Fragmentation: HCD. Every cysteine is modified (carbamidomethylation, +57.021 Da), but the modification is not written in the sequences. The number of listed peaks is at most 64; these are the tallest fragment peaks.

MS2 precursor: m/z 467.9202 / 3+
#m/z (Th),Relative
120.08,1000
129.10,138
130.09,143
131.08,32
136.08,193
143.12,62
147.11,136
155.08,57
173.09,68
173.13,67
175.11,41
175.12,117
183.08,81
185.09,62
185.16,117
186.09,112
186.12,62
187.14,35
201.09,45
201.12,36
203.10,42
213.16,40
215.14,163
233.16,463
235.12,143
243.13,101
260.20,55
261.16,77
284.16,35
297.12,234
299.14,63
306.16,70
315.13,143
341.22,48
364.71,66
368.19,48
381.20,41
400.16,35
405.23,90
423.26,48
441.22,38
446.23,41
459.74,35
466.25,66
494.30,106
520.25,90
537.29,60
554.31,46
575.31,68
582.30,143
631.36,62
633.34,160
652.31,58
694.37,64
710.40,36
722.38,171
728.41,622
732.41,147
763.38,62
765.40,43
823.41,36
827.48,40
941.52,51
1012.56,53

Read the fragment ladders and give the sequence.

Precursor record: m/z 467.9202 | charge 3+ | neutral mass 1400.739 Da.

Beginning at water plus a proton (19.018), read the y ions from the C-terminus:
y1 147.11: +128.09 = K
y2 260.20: +113.09 = L/I
y3 423.26: +163.06 = Y
y4 494.30: +71.04 = A
y5 631.36: +137.06 = H
y6 728.41: +97.05 = P
y7 827.48: +99.07 = V
y8 941.52: +114.04 = N
y9 1012.56: +71.04 = A
Intact peptide (MH+) less the final y ion: 389.19 = a gap that this step does not resolve

Putting the steps together: (389.19 Da)ANVPHAYLK. This is not a full sequence. Any L could be I.

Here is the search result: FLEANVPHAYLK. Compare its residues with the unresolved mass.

- FLE: calculated 389.195, observed 389.19
The whole peptide comes to 1400.745 Da, against 1400.739 measured.

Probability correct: 0.99
Assignments: 120.08 imm(F), 129.10 y1-H2O, 130.09 y1-NH3, 136.08 imm(Y), 147.11 y1, 173.09 int EA-CO, 183.08 int EA-H2O, 186.09 int AN, 201.09 int EA, 215.14 int LE-CO, 233.16 a2, 235.12 int PH, 243.13 int LE, 260.20 y2, 261.16 b2, 297.12 int EAN-H2O, 306.16 int PHA, 315.13 int EAN, 364.71 y6++, 405.23 int VPHA, 423.26 y3, 494.30 y4, 582.30 int PHAYL, 631.36 y5, 728.41 y6, 827.48 y7, 941.52 y8, 1012.56 y9